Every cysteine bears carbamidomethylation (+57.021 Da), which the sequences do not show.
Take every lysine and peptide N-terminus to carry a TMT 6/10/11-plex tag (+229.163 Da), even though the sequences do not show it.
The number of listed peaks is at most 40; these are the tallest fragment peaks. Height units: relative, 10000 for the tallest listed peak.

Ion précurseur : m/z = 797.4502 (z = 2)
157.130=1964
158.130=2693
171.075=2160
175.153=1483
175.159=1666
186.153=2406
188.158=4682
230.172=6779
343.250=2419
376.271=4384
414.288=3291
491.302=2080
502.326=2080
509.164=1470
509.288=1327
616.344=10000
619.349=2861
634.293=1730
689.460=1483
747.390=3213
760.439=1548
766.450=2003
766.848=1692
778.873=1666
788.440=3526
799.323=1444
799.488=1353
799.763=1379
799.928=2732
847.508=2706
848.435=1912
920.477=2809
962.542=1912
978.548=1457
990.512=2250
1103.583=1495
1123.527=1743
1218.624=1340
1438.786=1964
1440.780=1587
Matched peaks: 376.271 y1 +K, 491.302 y2 +D, 847.508 y6, 978.548 y7 +M, 343.250 b1 +I, 414.288 b2 +A, 616.344 b4 +SD, 747.390 b5 +M, 848.435 b6 +T, 990.512 b8 +AA, 1103.583 b9 +I, 1218.624 b10 +D, 788.440 p-H2O 2+
Sequence: IASDMTAAIDK 99%
Mods: only the fixed ones
Elemental formula: C63[13C]8H122N14[15N]2O22S
Backbone bonds with an ion: 8 of 10
Neutral mass: 1592.886 Da
Cleavage: one end was not made by the enzyme

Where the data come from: Sample details: organism: Haematococcus pluvialis; material: extracellular vesicles from culture medium; treatment: high light (350 µmol/m2/s) and sodium acetate (45 mM) stress; extract: exosome protein extraction kit, tryptic peptides; method: TMT labelling, HPLC fractionation, LC-MS/MS. Digestion of the proteins employed trypsin.